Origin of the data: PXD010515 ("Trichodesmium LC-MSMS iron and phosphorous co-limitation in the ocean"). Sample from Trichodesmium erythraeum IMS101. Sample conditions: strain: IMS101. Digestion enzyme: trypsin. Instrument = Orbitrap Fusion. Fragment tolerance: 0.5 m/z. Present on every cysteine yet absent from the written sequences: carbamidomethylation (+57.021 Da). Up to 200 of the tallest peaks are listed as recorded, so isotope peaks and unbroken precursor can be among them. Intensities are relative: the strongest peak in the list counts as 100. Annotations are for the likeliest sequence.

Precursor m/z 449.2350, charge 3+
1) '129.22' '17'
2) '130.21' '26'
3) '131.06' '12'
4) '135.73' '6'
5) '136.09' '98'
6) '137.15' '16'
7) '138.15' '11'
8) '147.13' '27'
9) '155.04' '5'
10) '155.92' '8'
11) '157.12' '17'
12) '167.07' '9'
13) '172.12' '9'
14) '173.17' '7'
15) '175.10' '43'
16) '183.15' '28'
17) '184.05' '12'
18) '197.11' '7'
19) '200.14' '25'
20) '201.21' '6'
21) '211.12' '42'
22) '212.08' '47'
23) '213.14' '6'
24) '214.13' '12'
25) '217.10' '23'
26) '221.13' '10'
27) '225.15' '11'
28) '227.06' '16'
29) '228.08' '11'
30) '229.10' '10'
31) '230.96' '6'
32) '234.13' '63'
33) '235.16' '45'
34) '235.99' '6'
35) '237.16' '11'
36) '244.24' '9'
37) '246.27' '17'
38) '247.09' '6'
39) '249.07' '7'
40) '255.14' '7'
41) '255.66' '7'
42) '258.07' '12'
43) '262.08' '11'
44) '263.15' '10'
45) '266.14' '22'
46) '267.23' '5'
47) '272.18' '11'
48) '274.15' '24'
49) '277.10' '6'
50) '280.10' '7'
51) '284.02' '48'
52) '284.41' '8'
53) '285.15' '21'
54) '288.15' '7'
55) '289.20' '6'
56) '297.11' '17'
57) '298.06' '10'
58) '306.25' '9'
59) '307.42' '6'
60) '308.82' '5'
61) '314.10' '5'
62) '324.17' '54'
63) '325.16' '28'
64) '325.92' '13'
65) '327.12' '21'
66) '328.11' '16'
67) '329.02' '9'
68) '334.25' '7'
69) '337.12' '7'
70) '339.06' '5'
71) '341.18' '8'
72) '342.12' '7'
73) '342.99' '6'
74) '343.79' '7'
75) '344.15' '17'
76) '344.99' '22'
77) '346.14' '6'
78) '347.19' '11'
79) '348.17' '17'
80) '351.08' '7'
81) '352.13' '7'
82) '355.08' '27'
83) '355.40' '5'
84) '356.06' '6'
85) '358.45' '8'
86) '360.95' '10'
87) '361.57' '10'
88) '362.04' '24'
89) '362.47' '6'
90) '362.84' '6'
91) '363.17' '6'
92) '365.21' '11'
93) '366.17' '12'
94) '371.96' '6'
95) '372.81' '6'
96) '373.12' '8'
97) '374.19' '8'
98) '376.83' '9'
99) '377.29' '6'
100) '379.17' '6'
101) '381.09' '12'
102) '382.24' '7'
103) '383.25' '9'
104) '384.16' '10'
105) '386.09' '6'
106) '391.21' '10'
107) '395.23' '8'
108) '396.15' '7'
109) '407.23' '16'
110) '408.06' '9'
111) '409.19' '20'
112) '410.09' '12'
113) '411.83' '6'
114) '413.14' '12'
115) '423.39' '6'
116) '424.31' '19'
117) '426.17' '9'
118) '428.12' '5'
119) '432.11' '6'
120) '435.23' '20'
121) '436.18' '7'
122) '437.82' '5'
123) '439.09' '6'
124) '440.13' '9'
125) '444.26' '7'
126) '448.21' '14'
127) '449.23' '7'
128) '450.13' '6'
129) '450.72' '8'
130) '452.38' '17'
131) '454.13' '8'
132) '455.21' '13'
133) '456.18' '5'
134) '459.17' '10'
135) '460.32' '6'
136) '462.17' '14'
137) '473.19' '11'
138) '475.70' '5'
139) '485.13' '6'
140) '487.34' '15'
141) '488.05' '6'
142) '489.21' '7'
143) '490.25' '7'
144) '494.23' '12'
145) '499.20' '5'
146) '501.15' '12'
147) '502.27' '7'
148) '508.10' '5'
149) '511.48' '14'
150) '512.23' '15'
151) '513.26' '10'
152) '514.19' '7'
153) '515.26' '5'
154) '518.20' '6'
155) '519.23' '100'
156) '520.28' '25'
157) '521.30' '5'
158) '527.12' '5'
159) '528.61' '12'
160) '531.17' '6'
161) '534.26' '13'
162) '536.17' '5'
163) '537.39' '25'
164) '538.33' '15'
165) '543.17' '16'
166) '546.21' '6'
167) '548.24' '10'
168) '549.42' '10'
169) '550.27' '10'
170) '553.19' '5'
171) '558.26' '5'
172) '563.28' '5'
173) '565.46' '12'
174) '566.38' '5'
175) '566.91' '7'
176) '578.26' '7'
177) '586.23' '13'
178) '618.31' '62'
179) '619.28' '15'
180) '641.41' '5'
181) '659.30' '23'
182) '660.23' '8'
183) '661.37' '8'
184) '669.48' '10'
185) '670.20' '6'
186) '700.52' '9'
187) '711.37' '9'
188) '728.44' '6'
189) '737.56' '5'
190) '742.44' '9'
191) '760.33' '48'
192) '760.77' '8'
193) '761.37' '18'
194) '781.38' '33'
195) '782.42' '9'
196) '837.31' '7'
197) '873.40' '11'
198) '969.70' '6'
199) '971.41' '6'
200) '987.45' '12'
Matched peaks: y1 at 147.13, a2 at 234.13, b2 at 262.08, y2 at 284.02, b6 2+ at 344.15, y3 at 383.25, b4 at 473.19, y8 2+ or y4-H2O at 494.23, y4 at 512.23, b5 at 586.23, y5 at 659.30, y5 isotope at 660.23, y6 at 760.33, y7 at 873.40, y8 at 987.45
Possible sequences: {"NFPNITFEVHK": "high"}
PTMs: none; Chemical formula: C63H92N16O17; Theoretical neutral mass: 1344.6826 Da; Precursor mass error: +0.4 ppm; Explained intensity: 12%; Taxon: Trichodesmium erythraeum; Measured neutral mass: 1344.683 Da; Residues the ladder does not order: N1-F2